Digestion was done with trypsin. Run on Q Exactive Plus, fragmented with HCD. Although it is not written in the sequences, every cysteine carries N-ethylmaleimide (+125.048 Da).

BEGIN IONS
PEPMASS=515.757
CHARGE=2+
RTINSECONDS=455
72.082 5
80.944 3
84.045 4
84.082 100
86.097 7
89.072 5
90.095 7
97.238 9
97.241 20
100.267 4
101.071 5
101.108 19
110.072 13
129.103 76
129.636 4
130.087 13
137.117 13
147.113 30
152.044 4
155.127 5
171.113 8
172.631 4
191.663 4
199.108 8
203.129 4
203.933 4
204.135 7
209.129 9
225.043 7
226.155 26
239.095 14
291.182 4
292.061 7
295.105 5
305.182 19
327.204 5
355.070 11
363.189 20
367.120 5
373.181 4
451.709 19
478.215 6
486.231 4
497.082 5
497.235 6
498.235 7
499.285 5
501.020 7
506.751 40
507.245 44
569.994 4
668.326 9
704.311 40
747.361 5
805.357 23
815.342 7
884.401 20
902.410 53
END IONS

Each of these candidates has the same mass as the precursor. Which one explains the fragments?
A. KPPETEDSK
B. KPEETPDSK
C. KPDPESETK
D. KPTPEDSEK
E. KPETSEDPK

D. Per candidate, the matched b and y ions number 7 for A, 6 for B, 6 for C, 11 for D and 6 for E.

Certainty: 0.99
Peak identities: 84.082 -> immonium K-NH3; 129.103 -> y1-H2O+; 902.410 -> y8+; 507.245 -> p-NH3++; 704.311 -> y6+; 506.751 -> p-H2O++; 147.113 -> y1+; 226.155 -> b2+; 805.357 -> y7+; 884.401 -> b8+; 363.189 -> y3+; 451.709 -> y8++; 101.108 -> a1+; 130.087 -> y1-NH3+; 668.326 -> b6+; 209.129 -> b2-NH3+; 199.108 -> internal PT; 171.113 -> internal PT-CO; 478.215 -> y4+; 327.204 -> b3+; 84.045 -> immonium E-H2O